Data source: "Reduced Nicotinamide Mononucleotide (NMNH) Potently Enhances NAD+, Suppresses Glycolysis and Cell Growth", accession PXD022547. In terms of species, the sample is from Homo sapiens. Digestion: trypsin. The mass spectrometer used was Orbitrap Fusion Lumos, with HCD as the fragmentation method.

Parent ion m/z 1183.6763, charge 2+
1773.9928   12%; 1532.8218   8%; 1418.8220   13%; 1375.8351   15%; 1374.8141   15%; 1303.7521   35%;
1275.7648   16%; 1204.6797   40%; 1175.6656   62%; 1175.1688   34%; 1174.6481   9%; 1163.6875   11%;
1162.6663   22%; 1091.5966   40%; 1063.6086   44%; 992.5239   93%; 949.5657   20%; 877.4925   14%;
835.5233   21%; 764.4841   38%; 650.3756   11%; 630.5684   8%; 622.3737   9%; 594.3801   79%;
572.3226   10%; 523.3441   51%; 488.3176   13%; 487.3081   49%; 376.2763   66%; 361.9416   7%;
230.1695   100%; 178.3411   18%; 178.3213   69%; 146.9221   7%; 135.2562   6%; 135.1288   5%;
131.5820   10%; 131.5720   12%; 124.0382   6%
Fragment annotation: 230.1695 [cleaved tag] | 376.2763 [y1] | 487.3081 [b2] | 523.3441 [y2] | 594.3801 [y3] | 622.3737 [a3] | 650.3756 [b3] | 764.4841 [y5] | 835.5233 [y6] | 877.4925 [b6] | 949.5657 [y7] | 992.5239 [b7] | 1063.6086 [y8] | 1091.5966 [b8] | 1162.6663 [y9] | 1175.1688 [parent-NH3^2] | 1175.6656 [parent-NH3^2 13C] | 1204.6797 [b9] | 1275.7648 [y10] | 1303.7521 [b10] | 1374.8141 [y11]
Sequences that fit:
1. K(+229.16)EYGGLDVLVNNAGIAFK(+229.16) [98%]
Modifications: a TMT 6/10/11-plex tag on K1 and a TMT 6/10/11-plex tag on K18
Chemical formula: C103[13C]8H178N24[15N]2O30
Mass error: -1.3 ppm
Intensity explained: 78%
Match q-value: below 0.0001
From protein: Carbonyl reductase [NADPH] 1 (CBR1, P16152)
Residues: 79-96
Taxon: Homo sapiens